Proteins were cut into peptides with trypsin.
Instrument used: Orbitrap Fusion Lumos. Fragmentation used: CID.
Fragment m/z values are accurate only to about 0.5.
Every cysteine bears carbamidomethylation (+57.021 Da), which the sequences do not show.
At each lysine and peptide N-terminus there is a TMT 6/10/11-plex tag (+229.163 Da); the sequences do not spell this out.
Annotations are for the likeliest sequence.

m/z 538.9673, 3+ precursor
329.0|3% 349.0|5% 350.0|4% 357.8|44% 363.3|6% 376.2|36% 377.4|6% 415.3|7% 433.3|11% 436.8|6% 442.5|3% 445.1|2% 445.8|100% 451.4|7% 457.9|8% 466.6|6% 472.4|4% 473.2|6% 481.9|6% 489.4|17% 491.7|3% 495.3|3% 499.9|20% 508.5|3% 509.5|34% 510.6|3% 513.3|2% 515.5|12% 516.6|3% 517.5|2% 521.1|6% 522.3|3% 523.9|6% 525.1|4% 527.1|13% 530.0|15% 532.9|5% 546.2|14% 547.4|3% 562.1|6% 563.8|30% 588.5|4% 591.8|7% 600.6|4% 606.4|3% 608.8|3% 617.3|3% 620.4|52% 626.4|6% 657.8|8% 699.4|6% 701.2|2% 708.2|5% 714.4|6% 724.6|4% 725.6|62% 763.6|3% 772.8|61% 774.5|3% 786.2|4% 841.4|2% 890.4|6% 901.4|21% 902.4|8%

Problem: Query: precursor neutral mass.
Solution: Neutral mass = 3 × (m/z − 1.00728) = 1613.880 Da.

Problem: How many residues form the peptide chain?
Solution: 11 residues long.

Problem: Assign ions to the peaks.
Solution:
620.4,b10++
357.8,y5++
376.2,y1
563.8,b9++
901.4,b6
489.4,y2
546.2,y3
902.4,b6 isotope
714.4,y5
377.4,y1 isotope
547.4,y3 isotope
513.3,b3

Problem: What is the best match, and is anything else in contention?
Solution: DAPSWDPAGLK
Chance of being right: 99%
Also possible: none in contention

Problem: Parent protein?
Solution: Laminin subunit alpha-4 (A0A4X1V4N3), residues 1436 to 1446 (other genes whose proteins hold it: 24).

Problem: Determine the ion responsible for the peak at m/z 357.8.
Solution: For m/z 357.8, the assignment is y5++: the last 5 residues (PAGLK), charge 2+.